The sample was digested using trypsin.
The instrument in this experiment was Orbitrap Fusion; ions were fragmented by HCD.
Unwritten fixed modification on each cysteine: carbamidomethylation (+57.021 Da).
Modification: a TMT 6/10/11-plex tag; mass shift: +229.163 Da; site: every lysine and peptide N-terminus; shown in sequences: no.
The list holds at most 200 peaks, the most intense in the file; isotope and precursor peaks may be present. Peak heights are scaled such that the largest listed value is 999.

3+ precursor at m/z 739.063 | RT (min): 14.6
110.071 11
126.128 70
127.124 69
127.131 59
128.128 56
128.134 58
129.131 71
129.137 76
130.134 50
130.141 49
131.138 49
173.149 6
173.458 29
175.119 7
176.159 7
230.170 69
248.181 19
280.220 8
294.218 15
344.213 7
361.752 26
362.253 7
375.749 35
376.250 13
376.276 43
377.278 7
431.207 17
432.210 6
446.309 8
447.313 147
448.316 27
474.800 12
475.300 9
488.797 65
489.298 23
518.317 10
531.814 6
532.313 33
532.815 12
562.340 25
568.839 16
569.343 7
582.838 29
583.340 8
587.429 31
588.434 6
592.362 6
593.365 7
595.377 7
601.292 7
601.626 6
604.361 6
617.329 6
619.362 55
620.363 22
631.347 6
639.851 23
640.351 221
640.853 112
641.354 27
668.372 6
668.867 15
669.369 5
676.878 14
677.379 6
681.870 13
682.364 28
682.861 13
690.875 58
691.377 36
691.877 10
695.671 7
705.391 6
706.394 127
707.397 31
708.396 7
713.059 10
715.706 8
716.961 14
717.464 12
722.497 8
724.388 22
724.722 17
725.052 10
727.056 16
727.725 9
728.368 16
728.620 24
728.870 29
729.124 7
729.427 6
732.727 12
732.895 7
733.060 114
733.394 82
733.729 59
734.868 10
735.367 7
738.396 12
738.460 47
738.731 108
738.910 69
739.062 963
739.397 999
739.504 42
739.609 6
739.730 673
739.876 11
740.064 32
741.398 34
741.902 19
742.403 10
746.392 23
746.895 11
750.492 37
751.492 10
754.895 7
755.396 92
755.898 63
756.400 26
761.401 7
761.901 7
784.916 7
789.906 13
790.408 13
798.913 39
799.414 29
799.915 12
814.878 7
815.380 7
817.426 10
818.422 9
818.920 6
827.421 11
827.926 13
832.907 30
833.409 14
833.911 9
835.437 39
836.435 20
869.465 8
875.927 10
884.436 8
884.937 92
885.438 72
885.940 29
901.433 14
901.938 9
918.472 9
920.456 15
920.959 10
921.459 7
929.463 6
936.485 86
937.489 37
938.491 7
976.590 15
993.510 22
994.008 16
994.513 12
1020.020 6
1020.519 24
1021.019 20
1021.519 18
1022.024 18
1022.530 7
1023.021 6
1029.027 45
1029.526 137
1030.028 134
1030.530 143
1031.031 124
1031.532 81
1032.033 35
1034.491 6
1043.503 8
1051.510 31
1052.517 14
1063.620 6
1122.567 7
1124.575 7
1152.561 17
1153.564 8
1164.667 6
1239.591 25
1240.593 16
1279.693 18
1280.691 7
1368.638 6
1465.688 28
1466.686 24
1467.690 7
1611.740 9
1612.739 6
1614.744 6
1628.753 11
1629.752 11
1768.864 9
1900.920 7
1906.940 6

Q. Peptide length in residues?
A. 14 amino acid residues.

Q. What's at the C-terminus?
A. Lysine, K.

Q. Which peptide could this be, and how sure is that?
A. KYPESTDTESGDAK
ID confidence: 99%

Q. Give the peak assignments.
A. 376.276 -> y1, 447.313 -> y2, 562.340 -> y3, 619.362 -> y4, 706.394 -> y5, 835.437 -> y6, 936.485 -> y7, 1051.510 -> y8, 1152.561 -> y9, 1239.591 -> y10, 1368.638 -> y11, 1465.688 -> y12, 1628.753 -> y13, 814.878 -> y13 2+, 587.429 -> b1, 294.218 -> b1 2+, 750.492 -> b2, 375.749 -> b2 2+, 976.590 -> b4, 488.797 -> b4 2+, 1063.620 -> b5, 532.313 -> b5 2+, 1164.667 -> b6, 582.838 -> b6 2+, 1279.693 -> b7, 640.351 -> b7 2+, 690.875 -> b8 2+, 755.396 -> b9 2+, 798.913 -> b10 2+, 827.421 -> b11 2+, 1768.864 -> b12, 884.937 -> b12 2+, 920.456 -> b13 2+, 817.426 -> y6-H2O, 918.472 -> y7-H2O, 1034.491 -> y8-NH3, 631.347 -> b7-H2O 2+, 681.870 -> b8-H2O 2+, 682.364 -> b8-NH3 2+, 746.392 -> b9-H2O 2+, 789.906 -> b10-H2O 2+, 875.927 -> b12-H2O 2+, 722.497 -> a2, 733.060 -> parent-H2O 3+, 739.062 -> parent 3+, 230.170 -> intact tag, 126.128 -> reporter ion, 127.124 -> reporter ion, 127.131 -> reporter ion, 128.128 -> reporter ion, 128.134 -> reporter ion, 129.131 -> reporter ion, 129.137 -> reporter ion, 130.134 -> reporter ion, 130.141 -> reporter ion, 131.138 -> reporter ion, 376.250 -> b2 2+ isotope, 377.278 -> y1 isotope, 448.316 -> y2 isotope, 489.298 -> b4 2+ isotope, 532.815 -> b5 2+ isotope, 583.340 -> b6 2+ isotope, 588.434 -> b1 isotope, 620.363 -> y4 isotope, 640.853 -> b7 2+ isotope, 641.354 -> b7 2+ 2nd isotope, 682.861 -> b8-NH3 2+ isotope, 691.377 -> b8 2+ isotope, 691.877 -> b8 2+ 2nd isotope, 707.397 -> y5 isotope, 708.396 -> y5 2nd isotope, 733.394 -> parent-H2O 3+ isotope, 733.729 -> parent-H2O 3+ 2nd isotope, 739.397 -> parent 3+ isotope, 739.730 -> parent 3+ 2nd isotope, 740.064 -> parent 3+ 3rd isotope, 746.895 -> b9-H2O 2+ isotope, 751.492 -> b2 isotope, 755.898 -> b9 2+ isotope, 756.400 -> b9 2+ 2nd isotope, 790.408 -> b10-H2O 2+ isotope, 799.414 -> b10 2+ isotope, 799.915 -> b10 2+ 2nd isotope, 815.380 -> y13 2+ isotope, 818.422 -> y6-H2O isotope, 827.926 -> b11 2+ isotope, 836.435 -> y6 isotope, 885.438 -> b12 2+ isotope, 885.940 -> b12 2+ 2nd isotope, 920.959 -> b13 2+ isotope, 921.459 -> b13 2+ 2nd isotope, 937.489 -> y7 isotope, 938.491 -> y7 2nd isotope, 1052.517 -> y8 isotope, 1153.564 -> y9 isotope, 1240.593 -> y10 isotope, 1280.691 -> b7 isotope, 1466.686 -> y12 isotope, 1467.690 -> y12 2nd isotope, 1629.752 -> y13 isotope

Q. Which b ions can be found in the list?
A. b1, b2, b4, b5, b6, b7, b8, b9, b10, b11, b12 and b13.

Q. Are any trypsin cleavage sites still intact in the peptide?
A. The peptide has 1, after K1.

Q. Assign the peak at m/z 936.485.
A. m/z 936.485 = y7; the last 7 residues (TESGDAK), charge 1+.

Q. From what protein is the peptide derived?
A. Cylicin-1 (CYLC1, P35663), residues 365 to 378.